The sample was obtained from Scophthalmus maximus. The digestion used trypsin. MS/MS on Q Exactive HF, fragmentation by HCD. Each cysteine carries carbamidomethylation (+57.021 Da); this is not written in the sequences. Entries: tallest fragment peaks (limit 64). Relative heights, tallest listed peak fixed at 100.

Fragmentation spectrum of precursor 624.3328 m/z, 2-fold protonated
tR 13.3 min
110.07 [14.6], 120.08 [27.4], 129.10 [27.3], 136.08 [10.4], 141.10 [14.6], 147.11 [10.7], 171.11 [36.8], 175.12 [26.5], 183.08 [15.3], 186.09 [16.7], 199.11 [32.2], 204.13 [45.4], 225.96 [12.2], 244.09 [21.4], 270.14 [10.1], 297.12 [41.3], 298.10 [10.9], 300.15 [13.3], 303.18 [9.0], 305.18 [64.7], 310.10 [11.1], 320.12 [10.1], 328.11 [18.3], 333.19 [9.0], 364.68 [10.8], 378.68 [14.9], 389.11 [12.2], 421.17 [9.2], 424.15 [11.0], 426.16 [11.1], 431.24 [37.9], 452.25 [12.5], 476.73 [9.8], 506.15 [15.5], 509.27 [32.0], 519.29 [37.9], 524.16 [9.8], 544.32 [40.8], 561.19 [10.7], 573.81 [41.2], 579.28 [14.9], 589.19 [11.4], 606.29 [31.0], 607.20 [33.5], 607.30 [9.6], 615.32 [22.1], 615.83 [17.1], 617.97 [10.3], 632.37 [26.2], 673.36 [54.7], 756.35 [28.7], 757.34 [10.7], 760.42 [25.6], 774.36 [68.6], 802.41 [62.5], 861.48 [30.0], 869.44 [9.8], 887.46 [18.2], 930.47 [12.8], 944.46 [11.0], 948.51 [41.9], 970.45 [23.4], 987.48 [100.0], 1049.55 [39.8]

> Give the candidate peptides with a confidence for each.
TPTSTQISVTGR - 99%

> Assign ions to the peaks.
mz,ion
175.12,y1
519.29,y5
632.37,y6
760.42,y7
861.48,y8
431.24,y8^2
948.51,y9
1049.55,y10
573.81,y11^2
199.11,b2
300.15,b3
171.11,a2
615.83,precursor-NH3^2

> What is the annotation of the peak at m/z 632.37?
The ion y6 accounts for m/z 632.37: the last 6 residues (ISVTGR), charge 1+.

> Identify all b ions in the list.
b2 and b3.

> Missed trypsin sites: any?
No, none.